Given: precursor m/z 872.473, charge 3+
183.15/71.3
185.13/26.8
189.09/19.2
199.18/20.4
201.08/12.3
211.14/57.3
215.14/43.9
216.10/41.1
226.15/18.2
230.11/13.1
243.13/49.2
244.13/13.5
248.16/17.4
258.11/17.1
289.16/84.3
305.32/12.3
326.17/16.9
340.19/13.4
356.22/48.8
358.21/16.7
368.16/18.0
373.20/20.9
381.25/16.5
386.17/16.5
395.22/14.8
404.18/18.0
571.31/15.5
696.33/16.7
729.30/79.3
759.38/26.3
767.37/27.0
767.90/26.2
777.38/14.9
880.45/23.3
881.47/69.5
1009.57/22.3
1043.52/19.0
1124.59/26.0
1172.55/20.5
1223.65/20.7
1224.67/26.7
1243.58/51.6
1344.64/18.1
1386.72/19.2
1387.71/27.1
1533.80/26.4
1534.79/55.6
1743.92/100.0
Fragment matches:
y2 +TK: 248.16
y3 +F: 395.22
y7: 881.47
y8 +K: 1009.57
y9 +D: 1124.59
y10 +V: 1223.65
y11 +Y: 1386.72
y12 +F: 1533.80
y14 +PI: 1743.92
b2 +TS: 189.09
b5 +SGA: 404.18
b8 +LEL: 759.38
b3-H2O: 258.11
b5-H2O: 386.17
int. SGA: 216.10
int. LEL: 356.22
int. PIF: 358.21
y10 M+1: 1224.67
ID: TSSGALELLPIFYVDKPLEFFTK
Confidence in the match: 0.99
Mods: none | Chemical formula: C126H191N25O35 | Explained intensity: 38% | Bond coverage: 12 of 22 | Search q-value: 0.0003 | Protein match: rRNA methyltransferase 1, mitochondrial (MRM1, P25270) | Taxon: Saccharomyces cerevisiae | Neutral mass: 2614.397 Da | Residues the ladder does not order: T1-S2, S3-A5, L6-L8, P10-I11, P17-F20, T22-K23

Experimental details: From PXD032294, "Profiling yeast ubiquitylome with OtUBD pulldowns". The specimen is from Saccharomyces cerevisiae. Experimental condition: material: whole cell lysate, affinity pulldown eluate; medium: YPD; time: mid-exponential phase. The digesting enzyme was trypsin. The data come from Q Exactive.